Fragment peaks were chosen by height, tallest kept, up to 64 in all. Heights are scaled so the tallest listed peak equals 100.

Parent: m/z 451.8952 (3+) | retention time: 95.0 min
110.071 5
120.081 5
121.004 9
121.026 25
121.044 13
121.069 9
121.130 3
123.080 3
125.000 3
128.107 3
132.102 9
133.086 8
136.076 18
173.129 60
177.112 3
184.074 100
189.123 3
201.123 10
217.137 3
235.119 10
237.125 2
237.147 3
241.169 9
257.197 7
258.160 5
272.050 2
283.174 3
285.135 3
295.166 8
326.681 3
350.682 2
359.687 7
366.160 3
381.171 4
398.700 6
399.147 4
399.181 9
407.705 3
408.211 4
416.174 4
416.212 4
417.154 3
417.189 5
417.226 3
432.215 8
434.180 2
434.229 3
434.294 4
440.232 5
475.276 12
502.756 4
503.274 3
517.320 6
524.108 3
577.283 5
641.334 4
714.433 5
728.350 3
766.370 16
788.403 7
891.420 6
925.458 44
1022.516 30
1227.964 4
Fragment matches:
- a2, 173.129
- y7, 925.458
- y8, 1022.516
- imm Y, 136.076
- b2, 201.123
- y1, 132.102
- y2, 295.166
- y6, 788.403
- imm H, 110.071
- y9^2, 577.283
- imm F, 120.081
- y8-18^2, 502.756
- y5, 641.334
- int(MPH), 366.160
Peptide candidates:
1. SLMPHFKSMYL - confident, 99%
Modifications: none
Share of listed intensity explained: 36%
Bonds covered: 7 of 10
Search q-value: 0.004
From protein: Rho guanine nucleotide exchange factor 6 (ARHGEF6, Q15052)
Precursor neutral mass: 1352.664 Da
Stretches of unproven order: S1-L2, K7-M9

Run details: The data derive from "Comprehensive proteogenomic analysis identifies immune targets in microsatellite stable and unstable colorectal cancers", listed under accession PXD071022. The sample derives from Homo sapiens. Experimental condition: material: primary tumor tissue (colon); clinical group: colorectal signet ring cell carcinoma; extract: HLA class I peptides (W6/32 immunoprecipitation). Protease digestion: not performed. Instrument of acquisition: Orbitrap Ascend.